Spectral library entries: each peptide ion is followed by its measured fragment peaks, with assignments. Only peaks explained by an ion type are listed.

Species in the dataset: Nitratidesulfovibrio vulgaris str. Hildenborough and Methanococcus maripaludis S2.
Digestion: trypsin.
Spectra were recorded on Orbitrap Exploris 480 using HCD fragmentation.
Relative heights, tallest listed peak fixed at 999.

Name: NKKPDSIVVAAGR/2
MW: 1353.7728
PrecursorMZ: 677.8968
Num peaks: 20
175.120 41 y1
225.136 32 b2-18
226.120 180 b2-17
226.155 15 internal KP
243.146 137 b2
257.200 22 internal KK
353.229 18 b3-18
354.216 51 b3-17
371.243 74 b3
374.213 20 y4
473.287 17 y5
548.311 25 y11-17(2+)
556.826 214 y11(2+)
572.355 24 y6
620.871 20 y12(2+)
669.386 103 precursor-17(2+)
772.469 66 y8
887.501 37 y9
984.552 999 y10
1112.644 114 y11
Assignment confidence: 0.99

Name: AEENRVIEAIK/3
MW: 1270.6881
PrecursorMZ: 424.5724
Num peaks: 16
102.055 172 Imm-E
129.103 999 y1-18
130.087 273 y1-17
147.113 529 y1
173.093 361 a2
201.087 153 b2
260.198 82 y2
331.235 59 y3
460.278 69 y4
471.794 127 y8(2+)
527.309 69 y9-18(2+)
536.314 487 y9(2+)
591.830 80 y10-18(2+)
600.835 360 y10(2+)
812.427 167 b7
941.476 125 b8
Assignment confidence: 0.99

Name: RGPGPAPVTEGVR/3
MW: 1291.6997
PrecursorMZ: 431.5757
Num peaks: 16
112.087 158 Imm-R-17
157.109 636 y1-18
175.120 158 y1
233.133 113 b5(2+)
268.653 72 b6(2+)
317.178 89 b7(2+)
331.209 237 y3
358.203 84 b8-17(2+)
368.206 832 b4
379.215 207 y7(2+)
460.252 170 y4
508.302 422 a6
536.296 999 b6
561.301 832 y5
660.370 336 y6
757.423 596 y7
Assignment confidence: 0.99

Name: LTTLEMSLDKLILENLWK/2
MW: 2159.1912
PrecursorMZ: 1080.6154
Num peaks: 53
129.103 276 y1-18
147.114 255 y1
159.093 399 Imm-W
187.145 180 a2
197.129 122 b2-18
215.140 228 b2
243.135 145 internal LE
298.179 689 b3-18
316.185 179 b3
333.194 999 y2
344.183 148 internal TLE
357.177 219 internal LEN
401.276 103 a4
411.261 207 b4-18
429.273 178 b4
445.234 198 internal TTLE
446.285 204 y3
540.308 197 b5-18
558.322 286 b5
560.323 475 y4
671.346 122 b6-18
689.365 423 b6
758.385 149 b7-18
776.390 121 b7
801.953 178 y13(2+)
802.451 750 y6
857.971 124 b15(2+)
914.518 156 b16(2+)
915.014 210 b16(2+) isotope
915.531 357 y7
923.018 162 y15(2+)
923.522 213 y15(2+) isotope
973.541 284 y16(2+)
974.040 393 y16(2+) isotope
1004.511 147 b9
1024.062 141 y17(2+)
1028.617 277 y8
1071.623 260 precursor-18(2+)
1072.114 407 precursor-17(2+)
1132.602 103 b10
1156.725 281 y9
1245.675 341 b11
1271.738 487 y10
1358.754 292 b12
1359.766 334 b12 isotope
1384.834 202 y11
1385.838 207 y11 isotope
1471.863 562 b13
1602.896 265 y13
1603.903 305 y13 isotope
1714.961 121 b15
1731.952 182 y14
1732.940 223 y14 isotope
Assignment confidence: 0.99

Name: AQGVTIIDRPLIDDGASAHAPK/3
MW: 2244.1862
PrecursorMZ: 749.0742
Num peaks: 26
101.071 49 Imm-Q
110.072 274 Imm-H
129.103 209 y1-18
147.113 64 y1
183.077 298 b2-17
200.104 602 b2
240.100 60 b3-17
244.166 232 y2
257.126 436 b3
315.206 122 y3
328.199 214 a4
356.195 109 b4
452.266 52 y4
724.388 169 y14(2+)
738.393 173 y8
774.413 57 b15-17(2+)
781.903 158 y15(2+)
838.446 421 y16(2+)
853.426 125 y9
894.990 329 y17(2+)
936.512 55 y18-18(2+)
945.513 999 y18(2+)
968.453 82 y10
995.047 129 y19(2+)
1014.546 68 y20-18(2+)
1023.560 959 y20(2+)
Assignment confidence: 0.99